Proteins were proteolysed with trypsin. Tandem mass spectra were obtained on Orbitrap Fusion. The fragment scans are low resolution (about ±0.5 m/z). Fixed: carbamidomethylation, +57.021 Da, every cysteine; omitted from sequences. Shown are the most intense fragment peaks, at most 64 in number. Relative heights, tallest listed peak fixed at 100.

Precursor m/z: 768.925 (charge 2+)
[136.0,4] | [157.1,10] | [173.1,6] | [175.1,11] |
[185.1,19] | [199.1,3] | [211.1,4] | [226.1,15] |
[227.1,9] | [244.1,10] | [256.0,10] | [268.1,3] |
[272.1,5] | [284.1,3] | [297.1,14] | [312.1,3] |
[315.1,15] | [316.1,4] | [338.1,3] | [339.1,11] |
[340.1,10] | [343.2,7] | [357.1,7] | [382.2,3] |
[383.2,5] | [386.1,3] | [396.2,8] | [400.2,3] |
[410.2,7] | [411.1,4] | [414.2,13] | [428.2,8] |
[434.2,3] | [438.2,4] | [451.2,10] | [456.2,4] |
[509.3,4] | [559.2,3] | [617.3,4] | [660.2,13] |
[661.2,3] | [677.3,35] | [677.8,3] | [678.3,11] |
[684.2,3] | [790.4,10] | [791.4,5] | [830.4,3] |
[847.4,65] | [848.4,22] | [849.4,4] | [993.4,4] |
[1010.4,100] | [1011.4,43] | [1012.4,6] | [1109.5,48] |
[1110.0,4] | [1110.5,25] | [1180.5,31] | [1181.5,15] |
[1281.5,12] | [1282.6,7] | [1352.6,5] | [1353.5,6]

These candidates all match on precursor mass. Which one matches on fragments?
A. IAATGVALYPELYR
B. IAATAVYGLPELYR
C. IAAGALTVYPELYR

B fits best.

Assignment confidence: 0.99
Assignments: 136.0 [imm. Y]; 157.1 [a2]; 175.1 [y1]; 185.1 [b2]; 256.0 [b3]; 338.1 [y2]; 339.1 [b4-H2O]; 357.1 [b4]; 400.2 [a5]; 410.2 [b5-H2O]; 428.2 [b5]; 434.2 [y3-NH3]; 451.2 [y3]; 509.3 [b6-H2O]; 660.2 [y5-NH3]; 661.2 [y5-NH3 iso1]; 677.3 [y5]; 790.4 [y6]; 791.4 [y6 iso1]; 830.4 [y7-NH3]; 847.4 [y7]; 848.4 [y7 iso1]; 993.4 [y8-NH3]; 1010.4 [y8]; 1011.4 [y8 iso1]; 1109.5 [y9]; 1180.5 [y10]; 1281.5 [y11]; 1282.6 [y11 iso1]; 1352.6 [y12]